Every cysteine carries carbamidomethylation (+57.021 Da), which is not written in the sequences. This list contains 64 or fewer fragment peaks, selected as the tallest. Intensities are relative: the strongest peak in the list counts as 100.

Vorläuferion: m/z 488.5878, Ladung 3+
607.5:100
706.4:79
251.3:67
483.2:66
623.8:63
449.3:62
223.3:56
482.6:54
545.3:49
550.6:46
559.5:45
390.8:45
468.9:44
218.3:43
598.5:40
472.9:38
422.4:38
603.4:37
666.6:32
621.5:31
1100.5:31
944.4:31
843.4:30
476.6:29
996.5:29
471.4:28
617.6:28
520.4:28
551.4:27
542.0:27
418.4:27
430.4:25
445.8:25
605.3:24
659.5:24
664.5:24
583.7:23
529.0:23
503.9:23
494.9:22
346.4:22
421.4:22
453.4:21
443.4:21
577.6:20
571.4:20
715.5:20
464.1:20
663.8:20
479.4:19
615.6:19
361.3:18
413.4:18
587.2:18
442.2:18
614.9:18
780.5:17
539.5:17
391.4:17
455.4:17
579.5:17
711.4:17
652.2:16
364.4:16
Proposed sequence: HLIGVTHTEEEAK (near certain, 99%)
Modified residues: none
Monoisotopic mass: 1462.7416 Da
Precursor mass error: -0.0 ppm
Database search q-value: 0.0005
From protein: Cytochrome c1, heme protein, mitochondrial (CYC1, A0ABM5GD50)
Protein's organism: Pogona vitticeps
Precursor neutral mass: 1462.742 Da
Residues the ladder does not order: none
Annotation: 218.3 (y2) | 223.3 (a2) | 251.3 (b2) | 346.4 (b3-H2O) | 364.4 (b3) | 413.4 (y7-H2O 2+) | 421.4 (b4) | 422.4 (y7 2+) | 430.4 (b8 2+) | 472.9 (y8 2+) | 482.6 (parent-H2O 3+) | 494.9 (b9 2+) | 520.4 (b5) | 542.0 (y10-H2O 2+) | 550.6 (y10 2+ or b10-H2O 2+) | 559.5 (b10 2+) | 587.2 (y5-H2O) | 605.3 (y5) | 607.5 (y11 2+) | 614.9 (b11-H2O 2+) | 621.5 (b6) | 623.8 (b11 2+) | 659.5 (b12 2+) | 663.8 (y12 2+) | 706.4 (y6) | 843.4 (y7) | 944.4 (y8) | 1100.5 (y10)

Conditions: Sampled organism(s): Pogona vitticeps. Proteolysis was carried out with trypsin. Source instrument: Orbitrap Fusion Lumos. Low-resolution MS/MS; allow 0.5 m/z on fragment masses.